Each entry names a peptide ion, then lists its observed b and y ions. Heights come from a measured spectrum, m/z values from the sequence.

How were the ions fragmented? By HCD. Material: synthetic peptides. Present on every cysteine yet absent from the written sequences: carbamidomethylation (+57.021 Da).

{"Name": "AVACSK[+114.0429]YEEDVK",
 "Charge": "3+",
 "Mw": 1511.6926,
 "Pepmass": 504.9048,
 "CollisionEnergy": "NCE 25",
 "mz_values": [147.1128,171.1128,242.1499,246.1812,361.2082,391.6820,490.2508,512.7509,556.2669,619.2933,636.2823,671.8008,721.3350,731.3505,782.3567,1024.4945,1111.5266],
 "intensity_values": [50,190,20,140,30,20,40,20,70,90,150,999,80,10,170,20,110],
 "label": ["y1","b2","b3","y2","y3","y6++","y4","y7++","y8++","y5","y9++","y10++","y11++","b6","y6","y7","y8"]}

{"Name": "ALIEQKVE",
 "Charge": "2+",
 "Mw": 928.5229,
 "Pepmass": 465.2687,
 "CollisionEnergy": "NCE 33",
 "mz_values": [148.0604,185.1284,247.1288,298.2125,373.2082,375.2238,427.2551,503.2824,555.3137,632.3250,745.4091,782.4771,858.4931],
 "intensity_values": [250,999,90,90,130,659,50,589,30,789,599,60,40],
 "label": ["y1","b2","y2","b3","y6++","y3","b4","y4","b5","y5","y6","b7","y7"]}

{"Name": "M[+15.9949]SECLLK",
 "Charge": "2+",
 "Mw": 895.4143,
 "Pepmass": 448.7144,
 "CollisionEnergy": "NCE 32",
 "mz_values": [147.1128,235.0747,260.1969,267.1594,364.1173,373.2809,524.1479,533.3116,637.2320,662.3542,749.3862],
 "intensity_values": [999,170,629,20,100,290,70,699,10,430,509],
 "label": ["y1","b2","y2","y4++","b3","y3","b4","y4","b5","y5","y6"]}

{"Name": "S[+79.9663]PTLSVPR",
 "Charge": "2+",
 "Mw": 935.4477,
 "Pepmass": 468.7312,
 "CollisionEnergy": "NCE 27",
 "mz_values": [175.1190,265.0584,272.1717,366.1061,371.2401,385.2320,458.2722,571.3562,672.4039],
 "intensity_values": [60,100,190,50,150,80,999,509,130],
 "label": ["y1","b2","y2","b3","y3","y7++","y4","y5","y6"]}